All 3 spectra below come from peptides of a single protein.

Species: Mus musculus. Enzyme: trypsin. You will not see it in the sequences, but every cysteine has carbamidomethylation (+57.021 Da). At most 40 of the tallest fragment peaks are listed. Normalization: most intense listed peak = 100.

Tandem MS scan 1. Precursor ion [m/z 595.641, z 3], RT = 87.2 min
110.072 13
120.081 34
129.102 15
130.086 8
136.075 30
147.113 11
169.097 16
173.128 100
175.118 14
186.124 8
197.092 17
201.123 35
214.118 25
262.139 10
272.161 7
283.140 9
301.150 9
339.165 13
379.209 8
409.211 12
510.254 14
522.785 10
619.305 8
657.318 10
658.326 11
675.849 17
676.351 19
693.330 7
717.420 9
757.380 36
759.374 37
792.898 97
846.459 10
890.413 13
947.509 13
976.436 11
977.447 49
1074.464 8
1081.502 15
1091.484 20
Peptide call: SLAYLRPYQGQEFGR
How sure: 99%
What each peak is:
120.081  imm(F)
136.075  imm(Y)
173.128  a(2)
175.118  y(1)
201.123  b(2)
272.161  b(3)
379.209  y(3)
619.305  y(10)++
675.849  y(11)++
676.351  y(11)++ M+1
693.330  y(6)
757.380  y(12)++
792.898  y(13)++
1081.502  y(9)

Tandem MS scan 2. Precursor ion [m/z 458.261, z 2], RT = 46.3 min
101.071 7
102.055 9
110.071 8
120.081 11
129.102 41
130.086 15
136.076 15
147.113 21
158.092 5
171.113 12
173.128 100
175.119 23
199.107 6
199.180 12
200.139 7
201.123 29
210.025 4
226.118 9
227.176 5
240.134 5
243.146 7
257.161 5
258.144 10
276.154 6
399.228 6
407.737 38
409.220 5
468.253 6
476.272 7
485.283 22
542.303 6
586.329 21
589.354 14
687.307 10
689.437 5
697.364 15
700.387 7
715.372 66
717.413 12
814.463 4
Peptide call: TPQLTVEK
How sure: 99%
What each peak is:
101.071  imm(Q)
102.055  imm(E)
129.102  y(1)-H2O
130.086  y(1)-NH3
147.113  y(1)
171.113  a(2)
199.107  b(2)
258.144  y(2)-H2O
276.154  y(2)
399.228  y(7)-NH3++
407.737  y(7)++
476.272  y(4)
589.354  y(5)
700.387  y(6)-NH3
717.413  y(6)
814.463  y(7)

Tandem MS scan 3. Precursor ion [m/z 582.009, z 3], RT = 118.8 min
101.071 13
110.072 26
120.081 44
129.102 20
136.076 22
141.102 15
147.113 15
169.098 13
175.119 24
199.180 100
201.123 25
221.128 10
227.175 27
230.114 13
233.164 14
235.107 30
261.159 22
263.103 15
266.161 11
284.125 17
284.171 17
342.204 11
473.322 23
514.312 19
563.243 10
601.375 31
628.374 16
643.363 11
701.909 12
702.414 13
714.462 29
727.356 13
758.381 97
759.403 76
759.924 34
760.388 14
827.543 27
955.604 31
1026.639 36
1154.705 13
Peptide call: LLDFTQAQLLQGLRK
How sure: 99%
What each peak is:
101.071  imm(Q)
120.081  imm(F)
129.102  y(1)-H2O
147.113  y(1)
199.180  a(2)
227.175  b(2)
230.114  TQ internal
235.107  DF-CO internal
263.103  DF internal
342.204  b(3)
473.322  y(4)
601.375  y(5)
628.374  y(11)++
701.909  y(12)++
702.414  y(12)++ M+1
714.462  y(6)
827.543  y(7)
955.604  y(8)
1026.639  y(9)
1154.705  y(10)

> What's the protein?
Neuroblastoma amplified sequence (Nbas, E9Q411).